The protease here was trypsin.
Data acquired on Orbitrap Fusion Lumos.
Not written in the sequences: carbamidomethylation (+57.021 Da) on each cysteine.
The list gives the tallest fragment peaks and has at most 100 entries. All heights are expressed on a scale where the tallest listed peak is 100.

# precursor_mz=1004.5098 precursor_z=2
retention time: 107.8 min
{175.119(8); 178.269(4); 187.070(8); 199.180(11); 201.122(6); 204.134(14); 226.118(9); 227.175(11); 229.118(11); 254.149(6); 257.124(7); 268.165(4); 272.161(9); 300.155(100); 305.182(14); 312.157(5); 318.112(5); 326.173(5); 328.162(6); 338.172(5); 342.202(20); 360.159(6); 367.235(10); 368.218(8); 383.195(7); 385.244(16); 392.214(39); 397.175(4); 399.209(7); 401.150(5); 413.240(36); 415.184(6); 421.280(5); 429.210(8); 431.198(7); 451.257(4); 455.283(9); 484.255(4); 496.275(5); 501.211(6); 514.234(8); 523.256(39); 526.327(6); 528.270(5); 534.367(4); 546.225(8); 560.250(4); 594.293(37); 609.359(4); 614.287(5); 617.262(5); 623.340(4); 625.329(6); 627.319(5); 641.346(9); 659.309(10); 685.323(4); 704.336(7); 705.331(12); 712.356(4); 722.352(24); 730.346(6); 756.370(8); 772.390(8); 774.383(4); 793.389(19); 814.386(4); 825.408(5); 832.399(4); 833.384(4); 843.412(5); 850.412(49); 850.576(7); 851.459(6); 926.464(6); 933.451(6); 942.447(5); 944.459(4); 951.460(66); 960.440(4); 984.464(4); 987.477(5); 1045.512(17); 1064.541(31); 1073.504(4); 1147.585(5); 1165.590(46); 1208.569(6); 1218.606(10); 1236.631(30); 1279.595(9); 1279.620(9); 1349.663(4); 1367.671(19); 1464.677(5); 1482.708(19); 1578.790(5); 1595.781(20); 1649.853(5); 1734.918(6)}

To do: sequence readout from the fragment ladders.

With a charge of 2+, the precursor at m/z 1004.5098 amounts to 2007.005 Da as a neutral molecule.

Here is the y series, read from the C-terminus and starting from water plus a proton (19.018):
y2 204.134: +185.116 = a gap consistent with G + K
y3 305.182: +101.048 = T
y4 392.214: +87.032 = S
y5 523.256: +131.042 = M
y6 594.293: +71.037 = A
y7 722.352: +128.059 = Q
y8 793.389: +71.037 = A
y9 850.412: +57.023 = G
y10 951.460: +101.048 = T
y11 1064.541: +113.081 = L/I
y12 1165.590: +101.049 = T
y13 1236.631: +71.041 = A
y14 1367.671: +131.040 = M
y15 1482.708: +115.037 = D
y16 1595.781: +113.073 = L/I
End of the y ladder to MH+: 412.23 = residues left unassigned

The b series goes from the N-terminus, and its starting value is a proton (1.007):
b(n) 187.070: +186.063 = a gap consistent with W, or A + D, or E + G
b(n) 300.155: +113.085 = L/I
b(n) 413.240: +113.085 = L/I
b(n) 526.327: +113.087 = L/I
b(n) 641.346: +115.019 = D
b(n) 772.390: +131.044 = M

Result: (186.063 Da)LLLDMATLTGAQAMST(185.116 Da), incomplete where a mass is shown. Any L could be I.

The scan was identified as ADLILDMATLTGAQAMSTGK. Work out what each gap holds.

186.063 Da is AD, whose residues add up to 186.064.
185.116 Da is GK, whose residues add up to 185.116.
Its calculated mass is 2007.002 Da, and the precursor gives 2007.005.

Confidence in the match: 99%
What each peak is: 204.13 [y2+] | 305.18 [y3+] | 392.21 [y4+] | 523.26 [y5+] | 594.29 [y6+] | 722.35 [y7+] | 793.39 [y8+] | 850.41 [y9+] | 951.46 [y10+] | 1064.54 [y11+] | 1165.59 [y12+] | 1236.63 [y13+] | 1367.67 [y14+] | 1482.71 [y15+] | 1595.78 [y16+] | 187.07 [b2+] | 300.16 [b3+] | 413.24 [b4+] | 526.33 [b5+] | 641.35 [b6+] | 772.39 [b7+] | 704.34 [y7-H2O+] | 705.33 [y7-NH3+] | 832.40 [y9-H2O+] | 833.38 [y9-NH3+] | 933.45 [y10-H2O+] | 1147.59 [y12-H2O+] | 1218.61 [y13-H2O+] | 1349.66 [y14-H2O+] | 1464.68 [y15-H2O+] | 623.34 [b6-H2O+] | 825.41 [b8-H2O+] | 926.46 [b9-H2O+] | 272.16 [a3+] | 385.24 [a4+] | 199.18 [int LI-CO] | 201.12 [int DL-CO] | 227.18 [int LI] | 229.12 [int DL] | 257.12 [int GAQ] | 318.11 [int DMA] | 328.16 [int GAQA] | 342.20 [int DLI] | 360.16 [int LDM] | 431.20 [int LDMA]